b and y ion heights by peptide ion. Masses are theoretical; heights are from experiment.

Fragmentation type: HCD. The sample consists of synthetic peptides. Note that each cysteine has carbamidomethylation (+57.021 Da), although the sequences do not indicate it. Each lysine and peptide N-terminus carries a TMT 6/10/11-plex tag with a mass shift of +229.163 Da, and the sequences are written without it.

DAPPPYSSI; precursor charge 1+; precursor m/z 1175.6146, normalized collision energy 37
219.1339=3 y2+
345.1971=90 b1+
416.2343=72 b2+
469.2293=2 y4+
513.2870=70 b3+
566.2820=18 y5+
610.3398=7 b4+
663.3348=100 y6+
760.3876=30 y7+
870.4559=2 b6+
957.4879=2 b7+

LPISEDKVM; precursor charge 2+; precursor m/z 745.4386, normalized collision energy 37
343.2543=65 b1+
440.3070=4 b2+
553.3911=5 b3+
574.3151=2 y8++
606.3846=32 y3+
621.3789=8 b7++
670.9131=6 b8++
721.4116=10 y4+
769.4657=3 b5+
850.4542=6 y5+
884.4927=16 b6+
937.4862=26 y6+
1050.5703=6 y7+
1147.6230=100 y8+

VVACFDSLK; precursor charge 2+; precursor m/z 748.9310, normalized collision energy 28
329.2386=78 b1+
376.2757=33 y1+
428.3070=52 b2+
489.3598=8 y2+
499.3441=30 b3+
576.3918=100 y3+
659.3748=18 b4+
691.4188=14 y4+
806.4432=11 b5+
838.4872=12 y5+
921.4702=76 b6+
998.5178=26 y6+
1008.5022=6 b7+
1069.5549=39 y7+
1121.5863=12 b8+
1168.6234=53 y8+

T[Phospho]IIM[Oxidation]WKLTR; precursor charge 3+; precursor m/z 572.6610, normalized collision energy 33
175.1190=100 y1+
276.1666=9 y2+
373.7579=6 y4++
389.2507=6 y3+
411.1842=61 b1+
466.7976=33 y5++
524.2683=23 b2+
596.8573=33 y7++
637.3524=36 b3+
653.3994=81 y8++
664.3661=21 b6++
720.9081=12 b7++
771.4320=18 b8++